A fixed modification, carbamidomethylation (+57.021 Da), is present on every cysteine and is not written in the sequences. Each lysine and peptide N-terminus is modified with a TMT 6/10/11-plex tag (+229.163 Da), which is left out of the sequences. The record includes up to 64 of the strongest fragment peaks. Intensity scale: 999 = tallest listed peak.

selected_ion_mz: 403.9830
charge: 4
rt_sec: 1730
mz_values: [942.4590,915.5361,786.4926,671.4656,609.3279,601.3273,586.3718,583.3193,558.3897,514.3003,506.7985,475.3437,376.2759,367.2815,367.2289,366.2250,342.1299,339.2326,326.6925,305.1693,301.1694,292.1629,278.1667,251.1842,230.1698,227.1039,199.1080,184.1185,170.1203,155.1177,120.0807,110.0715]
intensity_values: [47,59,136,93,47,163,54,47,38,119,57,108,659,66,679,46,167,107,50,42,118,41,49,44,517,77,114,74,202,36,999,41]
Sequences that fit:
* HFSPEDLT(-18.01)VK - 85%
Intensity explained: 87%
Cleavages seen: 8 of 9
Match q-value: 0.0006
Neutral mass: 1611.903 Da
Ion assignments: imm. H = 110.0715, imm. F = 120.0807, b1++ = 184.1185, internal-PE-CO = 199.1080, internal-PE = 227.1039, intact tag = 230.1698, b3-H2O++ = 292.1629, b3++ = 301.1694, a1 = 339.2326, internal-PED = 342.1299, b1 = 367.2289, y1 = 376.2759, y2 = 475.3437, y7++ = 506.7985, b2 = 514.3003, b3-H2O = 583.3193, b3 = 601.3273, y4 = 671.4656, y5 = 786.4926, y6 = 915.5361, b6 = 942.4590

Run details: This sample is of Homo sapiens origin. The sample: material: vitreous humor. Enzyme: trypsin. The instrument in this experiment was Orbitrap Exploris 480; ions were fragmented by HCD.